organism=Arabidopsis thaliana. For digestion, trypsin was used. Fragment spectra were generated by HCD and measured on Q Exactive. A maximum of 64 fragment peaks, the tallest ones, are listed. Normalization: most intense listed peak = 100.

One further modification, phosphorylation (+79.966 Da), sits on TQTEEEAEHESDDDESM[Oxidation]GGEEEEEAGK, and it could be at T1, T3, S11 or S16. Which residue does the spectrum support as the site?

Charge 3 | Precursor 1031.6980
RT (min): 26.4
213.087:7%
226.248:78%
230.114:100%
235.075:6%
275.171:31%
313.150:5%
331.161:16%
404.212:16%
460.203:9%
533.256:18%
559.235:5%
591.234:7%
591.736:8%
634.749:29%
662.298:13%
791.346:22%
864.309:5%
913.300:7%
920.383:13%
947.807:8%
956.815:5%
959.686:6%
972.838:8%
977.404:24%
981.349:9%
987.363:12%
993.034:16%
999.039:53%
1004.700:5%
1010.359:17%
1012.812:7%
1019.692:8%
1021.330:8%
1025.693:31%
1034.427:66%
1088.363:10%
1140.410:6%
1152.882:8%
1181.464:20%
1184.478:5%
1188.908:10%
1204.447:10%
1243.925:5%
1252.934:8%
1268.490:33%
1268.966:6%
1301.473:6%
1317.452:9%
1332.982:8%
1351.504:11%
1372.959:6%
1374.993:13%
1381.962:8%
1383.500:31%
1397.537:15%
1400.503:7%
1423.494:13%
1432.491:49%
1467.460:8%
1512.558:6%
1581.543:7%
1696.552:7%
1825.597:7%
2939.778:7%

S11 is the site: TQTEEEAEHES[Phospho]DDDESM[Oxidation]GGEEEEEAGK. ion(s): y12^2 at 634.749, y12 at 1268.490 and y13 at 1397.537 | fits: S11 | does not fit: S16. For b3 at 331.161, y19^2 at 1088.363 and y23^2 at 1317.452, S11 gives a match and placement on T3 gives none. S11 fits b2 at 230.114, b3 at 331.161 and y25^2 at 1432.491; the alternative, T1, fails to.

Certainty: confident
Assigned peaks: 275.171 = y3, 404.212 = y4, 533.256 = y5, 662.298 = y6, 791.346 = y7, 920.383 = y8, 977.404 = y9, 1034.427 = y10, 1181.464 = y11, 591.234 = y11^2, 1268.490 = y12, 634.749 = y12^2, 1397.537 = y13, 1512.558 = y14, 1088.363 = y19^2, 1152.882 = y20^2, 1252.934 = y22^2, 1317.452 = y23^2, 1381.962 = y24^2, 1432.491 = y25^2, 230.114 = b2, 331.161 = b3, 460.203 = b4, 1184.478 = b10, 1696.552 = b14, 1825.597 = b15, 913.300 = b15^2, 956.815 = b16^2, 559.235 = y11-64^2, 1243.925 = y22-18^2, 1332.982 = y24-98^2, 1372.959 = y24-18^2, 1383.500 = y25-98^2, 1423.494 = y25-18^2, 213.087 = b2-17, 313.150 = b3-18, 864.309 = b15-98^2, 947.807 = b16-18^2, 981.349 = b17-98^2, 1021.330 = b17-18^2, 999.039 = prec-98^3, 1010.359 = prec-64^3, 1025.693 = prec-18^3, 235.075 = int(SM[Oxidation]), 591.736 = y11^2 iso1